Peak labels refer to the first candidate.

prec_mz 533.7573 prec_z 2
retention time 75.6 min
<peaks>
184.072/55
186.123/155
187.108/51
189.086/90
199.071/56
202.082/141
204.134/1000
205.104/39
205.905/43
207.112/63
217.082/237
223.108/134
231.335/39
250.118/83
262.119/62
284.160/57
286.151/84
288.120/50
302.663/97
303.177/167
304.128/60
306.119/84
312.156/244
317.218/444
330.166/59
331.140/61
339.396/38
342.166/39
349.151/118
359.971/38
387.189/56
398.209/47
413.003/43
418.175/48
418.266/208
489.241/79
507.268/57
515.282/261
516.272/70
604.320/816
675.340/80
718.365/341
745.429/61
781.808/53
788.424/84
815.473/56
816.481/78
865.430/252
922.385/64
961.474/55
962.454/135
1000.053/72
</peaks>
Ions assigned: 184.072 (b2-H2O), 202.082 (b2), 302.663 (y5^2), 331.140 (b3-H2O), 349.151 (b3), 507.268 (y4), 604.320 (y5), 718.365 (y6), 865.430 (y7)
Ranking:
- NSFNPGQFR | 0.95
Mods: none
Calculated mass: 1065.4992 Da
Error: +0.8 ppm
Intensity explained: 28%
Protein match: cysteine synthase (cysK, Q8KEI9)
Observed mass: 1065.500 Da
Order not shown by the fragments: N1-S2, G6-R9

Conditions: The sample under study is from Chlorobaculum tepidum TLS. Recorded for this sample: material: whole cell lysate; time: 40 hours post incubation. The digesting enzyme was trypsin. Frag. method: HCD.